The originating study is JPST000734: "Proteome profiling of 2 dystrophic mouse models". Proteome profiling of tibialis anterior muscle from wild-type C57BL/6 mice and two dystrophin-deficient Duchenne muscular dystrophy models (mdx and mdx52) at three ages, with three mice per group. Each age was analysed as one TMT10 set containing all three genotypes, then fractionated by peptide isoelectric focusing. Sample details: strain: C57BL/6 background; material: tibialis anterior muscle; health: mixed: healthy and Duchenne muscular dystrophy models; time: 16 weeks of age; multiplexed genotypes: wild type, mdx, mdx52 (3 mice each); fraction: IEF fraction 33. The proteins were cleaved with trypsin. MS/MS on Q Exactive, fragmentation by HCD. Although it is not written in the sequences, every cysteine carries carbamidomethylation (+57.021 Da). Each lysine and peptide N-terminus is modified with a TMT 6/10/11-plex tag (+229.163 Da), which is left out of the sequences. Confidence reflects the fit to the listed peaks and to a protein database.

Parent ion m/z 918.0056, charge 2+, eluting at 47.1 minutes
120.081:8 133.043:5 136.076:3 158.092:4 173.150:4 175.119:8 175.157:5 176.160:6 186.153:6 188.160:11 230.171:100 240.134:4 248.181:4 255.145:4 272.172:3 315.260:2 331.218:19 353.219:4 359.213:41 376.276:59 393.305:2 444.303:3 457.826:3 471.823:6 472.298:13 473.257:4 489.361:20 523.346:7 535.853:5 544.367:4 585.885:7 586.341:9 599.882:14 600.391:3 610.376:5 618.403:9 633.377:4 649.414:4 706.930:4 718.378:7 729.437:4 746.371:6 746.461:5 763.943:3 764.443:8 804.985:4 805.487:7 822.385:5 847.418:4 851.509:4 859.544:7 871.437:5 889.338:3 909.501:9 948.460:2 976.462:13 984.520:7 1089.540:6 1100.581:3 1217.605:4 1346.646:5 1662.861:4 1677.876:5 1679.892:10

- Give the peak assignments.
  133.04	immonium C(cam)
230.17	tag ion
331.22	a1
359.21	b1
376.28	y1
444.30	a2
472.30	b2
489.36	y2
586.34	b3
600.39	y3-18
618.40	y3
718.38	a4
729.44	y4-17
746.37	b4
746.46	y4
847.42	b5
859.54	y5
948.46	a6
976.46	b6
1089.54	b7
1217.61	b8
1346.65	b9

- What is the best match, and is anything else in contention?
    ELNCTELQELK [very high, 99%]